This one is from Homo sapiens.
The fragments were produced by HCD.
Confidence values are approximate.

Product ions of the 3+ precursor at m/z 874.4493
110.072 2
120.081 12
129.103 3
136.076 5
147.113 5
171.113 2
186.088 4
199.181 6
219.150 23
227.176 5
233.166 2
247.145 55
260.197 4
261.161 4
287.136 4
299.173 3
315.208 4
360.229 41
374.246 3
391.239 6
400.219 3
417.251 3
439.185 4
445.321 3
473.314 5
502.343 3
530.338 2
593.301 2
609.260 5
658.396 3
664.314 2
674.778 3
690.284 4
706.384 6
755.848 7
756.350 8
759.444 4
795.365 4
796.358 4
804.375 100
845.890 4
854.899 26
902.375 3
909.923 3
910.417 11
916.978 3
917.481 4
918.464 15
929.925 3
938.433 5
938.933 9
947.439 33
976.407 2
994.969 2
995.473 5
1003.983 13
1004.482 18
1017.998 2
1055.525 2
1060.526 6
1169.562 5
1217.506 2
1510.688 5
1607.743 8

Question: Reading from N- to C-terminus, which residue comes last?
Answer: K (lysine).

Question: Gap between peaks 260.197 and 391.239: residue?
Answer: Measured gap 131.042 versus residue mass 131.040: a match to methionine (M).

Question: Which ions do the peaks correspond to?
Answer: [(147.113, "y1"), (260.197, "y2"), (391.239, "y3"), (593.301, "y5"), (706.384, "y6"), (918.464, "y8"), (1055.525, "y9"), (1169.562, "y10"), (1510.688, "y13"), (755.848, "y13^2+"), (1607.743, "y14"), (804.375, "y14^2+"), (854.899, "y15^2+"), (947.439, "y17^2+"), (1003.983, "y18^2+"), (1060.526, "y19^2+"), (129.103, "y1-18"), (795.365, "y14-18^2+"), (845.890, "y15-18^2+"), (909.923, "y16-18^2+"), (910.417, "y16-17^2+"), (938.433, "y17-18^2+"), (938.933, "y17-17^2+"), (994.969, "y18-18^2+"), (995.473, "y18-17^2+"), (171.113, "internal LG"), (186.088, "internal GQ"), (199.181, "internal LL-28"), (219.150, "internal VF-28"), (227.176, "internal LL"), (233.166, "internal FL-28"), (247.145, "internal VF"), (261.161, "internal FL"), (287.136, "internal GQT"), (299.173, "internal LGQ"), (360.229, "internal VFL"), (374.246, "internal FLL"), (400.219, "internal LGQT"), (439.185, "internal PPED"), (473.314, "internal VFLL"), (690.284, "internal PPEDNH"), (110.072, "Imm-H"), (120.081, "Imm-F"), (756.350, "y13^2+ isotope"), (1004.482, "y18^2+ isotope")]

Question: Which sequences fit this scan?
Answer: VRVFLLGQTPPEDNHPDLSDMLK
Estimated confidence: near certain, 99%
Not ruled out: n/a

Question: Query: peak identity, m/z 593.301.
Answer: The peak at m/z 593.301 is y5: the last 5 residues (SDMLK), charge 1+.

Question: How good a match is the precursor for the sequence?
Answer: Referenced to the computed m/z of 874.4513, the error is -2.2 ppm.

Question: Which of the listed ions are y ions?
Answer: y1, y2, y3, y5, y6, y8, y9, y10, y13, y14, y15, y17, y18 and y19.